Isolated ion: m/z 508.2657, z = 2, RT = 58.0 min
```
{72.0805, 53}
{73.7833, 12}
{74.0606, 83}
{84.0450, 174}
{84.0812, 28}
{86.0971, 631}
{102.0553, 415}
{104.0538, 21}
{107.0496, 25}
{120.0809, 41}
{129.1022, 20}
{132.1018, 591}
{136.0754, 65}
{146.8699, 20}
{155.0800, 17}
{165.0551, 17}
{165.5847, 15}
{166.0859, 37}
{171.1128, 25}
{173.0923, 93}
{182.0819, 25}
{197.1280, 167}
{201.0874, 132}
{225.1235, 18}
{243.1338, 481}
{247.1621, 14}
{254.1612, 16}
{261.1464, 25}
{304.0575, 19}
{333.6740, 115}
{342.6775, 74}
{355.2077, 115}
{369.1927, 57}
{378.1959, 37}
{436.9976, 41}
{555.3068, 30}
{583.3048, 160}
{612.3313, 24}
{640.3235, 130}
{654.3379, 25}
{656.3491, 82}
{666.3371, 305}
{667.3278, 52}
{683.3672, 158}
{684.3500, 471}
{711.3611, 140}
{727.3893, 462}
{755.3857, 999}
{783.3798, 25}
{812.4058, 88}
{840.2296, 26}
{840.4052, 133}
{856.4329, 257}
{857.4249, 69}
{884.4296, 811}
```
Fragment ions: {"132.1018": "y1 +L", "261.1464": "y2 +E", "355.2077": "b3 +TPR", "583.3048": "b5 +PM", "684.3500": "b6 +T", "342.6775": "b6^2+", "755.3857": "b7 +A", "378.1959": "b7^2+", "884.4296": "b8 +E", "243.1338": "y2-H2O", "666.3371": "b6-H2O", "667.3278": "b6-NH3", "333.6740": "b6-H2O^2+", "369.1927": "b7-H2O^2+", "74.0606": "a1", "171.1128": "a2", "555.3068": "a5", "727.3893": "a7", "856.4329": "a8", "155.0800": "int. TA-H2O", "173.0923": "int. TA", "201.0874": "int. AE", "254.1612": "int. PR", "654.3379": "int. PRPMTA", "84.0450": "E-H2O immonium", "86.0971": "L/I immonium", "102.0553": "E immonium", "104.0538": "M immonium"}
Possible sequences:
* TPRPMTAEL (prob. 0.98)
Elemental formula: C43H74N12O14S
Error: +0.0 ppm
Protein match: Contactin-associated protein 1 (CNTNAP1, P78357)
Position in protein: 1227-1235

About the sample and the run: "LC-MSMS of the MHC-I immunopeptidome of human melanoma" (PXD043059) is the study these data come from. The material is from Homo sapiens. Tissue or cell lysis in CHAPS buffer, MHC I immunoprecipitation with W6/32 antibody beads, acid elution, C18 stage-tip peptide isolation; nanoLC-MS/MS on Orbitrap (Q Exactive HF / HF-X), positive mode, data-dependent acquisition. Conditions of this sample: extract: MHC class I immunoprecipitated peptides. Peptides analyzed as is, no protease digest.